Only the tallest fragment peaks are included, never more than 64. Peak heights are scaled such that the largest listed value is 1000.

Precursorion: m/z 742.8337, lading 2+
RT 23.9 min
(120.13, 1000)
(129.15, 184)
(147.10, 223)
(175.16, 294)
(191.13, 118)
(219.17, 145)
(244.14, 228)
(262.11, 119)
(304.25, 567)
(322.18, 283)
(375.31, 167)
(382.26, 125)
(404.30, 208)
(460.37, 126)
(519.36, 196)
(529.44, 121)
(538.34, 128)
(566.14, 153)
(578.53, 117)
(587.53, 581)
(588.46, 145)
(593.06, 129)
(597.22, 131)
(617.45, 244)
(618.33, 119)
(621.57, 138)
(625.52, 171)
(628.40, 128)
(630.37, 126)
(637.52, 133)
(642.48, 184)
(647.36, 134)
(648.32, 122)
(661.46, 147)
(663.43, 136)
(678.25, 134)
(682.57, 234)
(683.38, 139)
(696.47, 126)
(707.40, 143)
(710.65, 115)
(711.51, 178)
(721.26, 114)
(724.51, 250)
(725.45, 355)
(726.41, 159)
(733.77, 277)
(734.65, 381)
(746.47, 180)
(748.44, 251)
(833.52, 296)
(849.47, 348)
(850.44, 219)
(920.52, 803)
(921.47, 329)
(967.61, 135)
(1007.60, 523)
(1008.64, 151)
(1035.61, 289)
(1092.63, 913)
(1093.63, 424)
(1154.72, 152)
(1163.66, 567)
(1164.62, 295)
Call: SSFAGDSSEQNSLR
Chance of being right: 99%
Error: -0.7 ppm | Taxon: Toxoplasma gondii
Ion assignments:
m/z 617.45: y5+
m/z 746.47: y6+ +E
m/z 833.52: y7+ +S
m/z 920.52: y8+ +S
m/z 1035.61: y9+ +D
m/z 1092.63: y10+ +G
m/z 1163.66: y11+ +A
m/z 322.18: b3+ +SSF
m/z 304.25: b3-H2O+
m/z 147.10: a2+
m/z 175.16: b2+ or y1+
m/z 375.31: y3+ or b4-H2O+
m/z 120.13: imm. F
m/z 618.33: y5+ iso1
m/z 921.47: y8+ iso1
m/z 1093.63: y10+ iso1
m/z 1164.62: y11+ iso1

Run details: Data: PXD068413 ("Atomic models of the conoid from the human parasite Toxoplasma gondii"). This sample is of Toxoplasma gondii origin. The proteins had been digested by trypsin. Instrument = Orbitrap Eclipse. The fragment scans are low resolution (about ±0.5 m/z).